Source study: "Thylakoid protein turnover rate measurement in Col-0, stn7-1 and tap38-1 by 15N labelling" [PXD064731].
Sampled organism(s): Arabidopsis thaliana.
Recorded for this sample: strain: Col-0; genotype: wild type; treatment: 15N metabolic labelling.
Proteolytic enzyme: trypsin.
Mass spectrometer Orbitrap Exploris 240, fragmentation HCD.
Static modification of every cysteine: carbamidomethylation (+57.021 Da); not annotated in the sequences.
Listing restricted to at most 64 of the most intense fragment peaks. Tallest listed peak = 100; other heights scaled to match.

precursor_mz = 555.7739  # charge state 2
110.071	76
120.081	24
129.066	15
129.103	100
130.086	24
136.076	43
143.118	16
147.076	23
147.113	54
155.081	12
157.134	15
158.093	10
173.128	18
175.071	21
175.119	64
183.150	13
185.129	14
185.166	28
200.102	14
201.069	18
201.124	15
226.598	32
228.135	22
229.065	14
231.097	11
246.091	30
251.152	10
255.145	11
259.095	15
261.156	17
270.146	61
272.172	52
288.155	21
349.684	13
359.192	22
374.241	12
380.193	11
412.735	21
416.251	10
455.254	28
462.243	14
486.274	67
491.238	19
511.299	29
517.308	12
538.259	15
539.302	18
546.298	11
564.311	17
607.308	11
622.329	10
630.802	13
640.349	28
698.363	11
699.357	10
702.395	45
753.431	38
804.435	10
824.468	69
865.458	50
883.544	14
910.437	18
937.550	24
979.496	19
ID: MNYGQQTLR 0.50; else MNYGQQTIR 0.50
These differ only by I and L, which have the same mass.
Neutral mass: 1109.533 Da
Marked peaks for the leading candidate:
110.071	76 <n/a>
120.081	24 <n/a>
129.066	15 <n/a>
129.103	100 <n/a>
130.086	24 <n/a>
136.076	43 <imm(Y)>
143.118	16 <n/a>
147.076	23 <n/a>
147.113	54 <n/a>
155.081	12 <n/a>
157.134	15 <n/a>
158.093	10 <y1-NH3>
173.128	18 <n/a>
175.071	21 <n/a>
175.119	64 <y1>
183.150	13 <n/a>
185.129	14 <n/a>
185.166	28 <n/a>
200.102	14 <n/a>
201.069	18 <n/a>
201.124	15 <n/a>
226.598	32 <n/a>
228.135	22 <n/a>
229.065	14 <b2-NH3>
231.097	11 <n/a>
246.091	30 <b2>
251.152	10 <n/a>
255.145	11 <n/a>
259.095	15 <n/a>
261.156	17 <n/a>
270.146	61 <n/a>
272.172	52 <n/a>
288.155	21 <n/a>
349.684	13 <n/a>
359.192	22 <n/a>
374.241	12 <n/a>
380.193	11 <n/a>
412.735	21 <n/a>
416.251	10 <n/a>
455.254	28 <n/a>
462.243	14 <n/a>
486.274	67 <n/a>
491.238	19 <n/a>
511.299	29 <n/a>
517.308	12 <y4>
538.259	15 <n/a>
539.302	18 <n/a>
546.298	11 <n/a>
564.311	17 <n/a>
607.308	11 <n/a>
622.329	10 <n/a>
630.802	13 <n/a>
640.349	28 <n/a>
698.363	11 <n/a>
699.357	10 <n/a>
702.395	45 <y6>
753.431	38 <n/a>
804.435	10 <n/a>
824.468	69 <n/a>
865.458	50 <y7>
883.544	14 <n/a>
910.437	18 <n/a>
937.550	24 <n/a>
979.496	19 <y8>